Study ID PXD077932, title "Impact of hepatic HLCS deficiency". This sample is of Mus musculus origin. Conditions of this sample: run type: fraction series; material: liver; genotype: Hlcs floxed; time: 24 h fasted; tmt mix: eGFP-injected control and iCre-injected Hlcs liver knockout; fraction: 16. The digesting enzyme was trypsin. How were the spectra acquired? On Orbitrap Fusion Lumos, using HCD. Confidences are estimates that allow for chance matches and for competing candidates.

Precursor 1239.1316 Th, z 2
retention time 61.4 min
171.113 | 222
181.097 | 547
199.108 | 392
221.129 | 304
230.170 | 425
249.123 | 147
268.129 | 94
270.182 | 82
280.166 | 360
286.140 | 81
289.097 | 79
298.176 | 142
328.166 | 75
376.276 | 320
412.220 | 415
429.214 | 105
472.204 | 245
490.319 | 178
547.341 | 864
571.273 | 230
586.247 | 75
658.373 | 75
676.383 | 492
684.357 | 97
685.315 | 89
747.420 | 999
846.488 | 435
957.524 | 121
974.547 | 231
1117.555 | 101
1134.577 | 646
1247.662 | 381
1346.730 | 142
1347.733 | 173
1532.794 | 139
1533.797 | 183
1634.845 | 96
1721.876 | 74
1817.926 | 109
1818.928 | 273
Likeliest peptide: TFPTVNPSTGEVIC[Carbamidomethyl]QVAEGNK[TMT6plex]
Probability correct: 0.99
Runners-up: n/a
Modified residues: carbamidomethylation on C14 and a TMT 6/10/11-plex tag on K21; Chemical formula: C104[13C]4H174N27[15N]O36S; Calculated monoisotopic mass: 2476.2471 Da; Bond coverage: 13 of 20; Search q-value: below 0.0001; Observed mass: 2476.249 Da; Stretches of unproven order: T1-F2, P3-N6, P7-T9, G10-E11
Fragment assignments:
171.113 | 222 [int. VA]
181.097 | 547 [int. PT-H2O]
199.108 | 392 [int. PT]
221.129 | 304 [a2]
230.170 | 425 [whole tag]
249.123 | 147 [b2]
268.129 | 94 [int. PST-H2O]
270.182 | 82 [n/a]
280.166 | 360 [int. PTV-H2O]
286.140 | 81 [int. PST]
289.097 | 79 [int. C[Carbamidomethyl]Q]
298.176 | 142 [int. PTV]
328.166 | 75 [b3-H2O]
376.276 | 320 [y1]
412.220 | 415 [int. PTVN]
429.214 | 105 [b4-H2O]
472.204 | 245 [int. PSTGE]
490.319 | 178 [y2]
547.341 | 864 [y3]
571.273 | 230 [int. PSTGEV]
586.247 | 75 [n/a]
658.373 | 75 [y4-H2O]
676.383 | 492 [y4]
684.357 | 97 [n/a]
685.315 | 89 [n/a]
747.420 | 999 [y5]
846.488 | 435 [y6]
957.524 | 121 [y7-NH3]
974.547 | 231 [y7]
1117.555 | 101 [y8-NH3]
1134.577 | 646 [y8]
1247.662 | 381 [y9]
1346.730 | 142 [y10]
1347.733 | 173 [y10 13C]
1532.794 | 139 [y12]
1533.797 | 183 [y12 13C]
1634.845 | 96 [n/a]
1721.876 | 74 [n/a]
1817.926 | 109 [y15]
1818.928 | 273 [n/a]